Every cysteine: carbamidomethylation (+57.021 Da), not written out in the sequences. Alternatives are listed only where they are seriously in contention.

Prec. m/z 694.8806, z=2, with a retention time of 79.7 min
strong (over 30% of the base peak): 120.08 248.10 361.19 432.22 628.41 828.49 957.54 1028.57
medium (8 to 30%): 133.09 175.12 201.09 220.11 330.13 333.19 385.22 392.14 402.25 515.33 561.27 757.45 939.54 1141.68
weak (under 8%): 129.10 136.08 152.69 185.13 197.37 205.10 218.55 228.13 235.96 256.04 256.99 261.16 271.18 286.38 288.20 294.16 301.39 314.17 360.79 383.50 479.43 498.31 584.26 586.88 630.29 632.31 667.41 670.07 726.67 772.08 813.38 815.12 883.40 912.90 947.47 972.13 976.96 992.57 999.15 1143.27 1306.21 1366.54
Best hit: [+43.0058]-GFLAEAELLNLR
Confidence: 99%
Matched intensity: 77% | Protein: Transketolase (TKT, P29401) | Protein positions: 90-101 | Taxon: Homo sapiens | Residues the ladder does not order: G1-F2
Annotation:
- 120.08: Imm-F
- 175.12: y1
- 185.13: LA internal
- 201.09: AE internal
- 220.11: a2
- 228.13: LN internal
- 248.10: b2
- 261.16: FL internal
- 271.18: y2-NH3
- 288.20: y2
- 314.17: LAE internal
- 330.13: EAE internal
- 333.19: a3
- 361.19: b3
- 385.22: y3-NH3
- 402.25: y3
- 432.22: b4
- 515.33: y4
- 561.27: b5
- 628.41: y5
- 632.31: b6
- 757.45: y6
- 828.49: y7
- 957.54: y8
- 1028.57: y9

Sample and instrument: Biological source: Homo sapiens. The sample: clinical group: histologically normal; time: adult; material: monocytes; extract: basic reversed-phase peptide fractionation; method: basic reversed-phase fractionation, LTQ Orbitrap Elite; fraction: 20. The peptide ions were fragmented by HCD.